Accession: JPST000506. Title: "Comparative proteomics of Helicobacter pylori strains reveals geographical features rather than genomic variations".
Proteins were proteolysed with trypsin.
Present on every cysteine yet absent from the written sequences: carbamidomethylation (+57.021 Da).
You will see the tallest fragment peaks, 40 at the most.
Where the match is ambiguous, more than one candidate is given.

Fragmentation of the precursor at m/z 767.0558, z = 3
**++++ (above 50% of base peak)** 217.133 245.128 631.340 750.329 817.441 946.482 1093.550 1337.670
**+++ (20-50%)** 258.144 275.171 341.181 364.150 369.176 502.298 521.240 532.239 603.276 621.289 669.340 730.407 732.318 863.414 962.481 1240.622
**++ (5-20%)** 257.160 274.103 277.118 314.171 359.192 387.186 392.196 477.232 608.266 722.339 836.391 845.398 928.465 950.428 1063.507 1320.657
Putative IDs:
  ESGIYAEIVPFFESVENIQK, probability 0.99
Modified residues: none
Molecular formula: C106H159N23O34
Calculated monoisotopic mass: 2298.1420 Da
Mass error: +1.6 ppm
Share of listed intensity explained: 92%
Cleavages seen: 14 of 19
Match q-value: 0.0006
Source protein: GMP synthase [glutamine-hydrolyzing] (guaA, Q9ZKG4)
Position in protein: 21-40
Taxon: Helicobacter pylori
Residues the ladder does not order: E1-G3, Y5-A6, N17-I18, Q19-K20
Marked peaks: 217.133 is int PF-CO | 245.128 is int PF | 257.160 is y2-H2O | 258.144 is y2-NH3 | 274.103 is b3 | 275.171 is y2 | 277.118 is int FE | 314.171 is int AEI | 359.192 is a4 | 364.150 is int YAE | 369.176 is b4-H2O | 387.186 is b4 | 392.196 is int PFF | 477.232 is int IYAE | 502.298 is y4 | 521.240 is int PFFE | 532.239 is b5-H2O | 603.276 is b6-H2O | 608.266 is int PFFES | 621.289 is b6 | 631.340 is y5 | 669.340 is y11++ | 722.339 is a7 | 730.407 is y6 | 732.318 is b7-H2O | 750.329 is b7 | 817.441 is y7 | 845.398 is b8-H2O | 863.414 is b8 | 928.465 is y8-H2O | 946.482 is y8 | 962.481 is b9 | 1093.550 is y9 | 1240.622 is y10 | 1337.670 is y11